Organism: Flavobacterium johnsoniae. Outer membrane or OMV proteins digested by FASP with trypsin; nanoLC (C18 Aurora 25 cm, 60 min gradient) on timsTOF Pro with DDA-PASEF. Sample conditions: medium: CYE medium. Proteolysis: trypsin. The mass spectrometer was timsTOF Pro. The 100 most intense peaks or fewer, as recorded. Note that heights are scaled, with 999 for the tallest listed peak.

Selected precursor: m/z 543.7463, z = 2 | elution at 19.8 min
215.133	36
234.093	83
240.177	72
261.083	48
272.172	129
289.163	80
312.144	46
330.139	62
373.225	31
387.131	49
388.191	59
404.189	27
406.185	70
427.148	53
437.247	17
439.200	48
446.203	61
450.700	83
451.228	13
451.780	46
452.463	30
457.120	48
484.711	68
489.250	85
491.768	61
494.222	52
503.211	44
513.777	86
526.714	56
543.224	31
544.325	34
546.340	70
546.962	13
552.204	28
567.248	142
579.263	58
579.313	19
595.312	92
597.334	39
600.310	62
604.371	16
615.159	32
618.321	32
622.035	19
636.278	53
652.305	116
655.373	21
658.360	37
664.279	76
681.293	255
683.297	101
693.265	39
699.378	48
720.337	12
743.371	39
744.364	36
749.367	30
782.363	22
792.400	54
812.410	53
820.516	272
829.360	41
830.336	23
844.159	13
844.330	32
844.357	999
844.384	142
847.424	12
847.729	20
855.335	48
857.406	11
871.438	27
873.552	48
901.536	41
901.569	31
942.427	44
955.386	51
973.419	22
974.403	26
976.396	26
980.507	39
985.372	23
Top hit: LEYNYDNR
Estimated confidence: firm, 99%
Calculated monoisotopic mass: 1085.4778 Da; Mass error: +0.2 ppm; Intensity explained: 35%; Bonds covered: 6 of 7; From protein: SusC-like TonB-dependent receptor (Fjoh_2020, A5FIC3)
Annotation: 289.16 y2 +NR, 404.19 y3 +D, 567.25 y4 +Y, 681.29 y5 +N, 844.36 y6 +Y, 973.42 y7 +E, 683.30 b5, 664.28 y5-NH3, 955.39 y7-H2O, 388.19 b3-H2O, 503.21 b4-NH3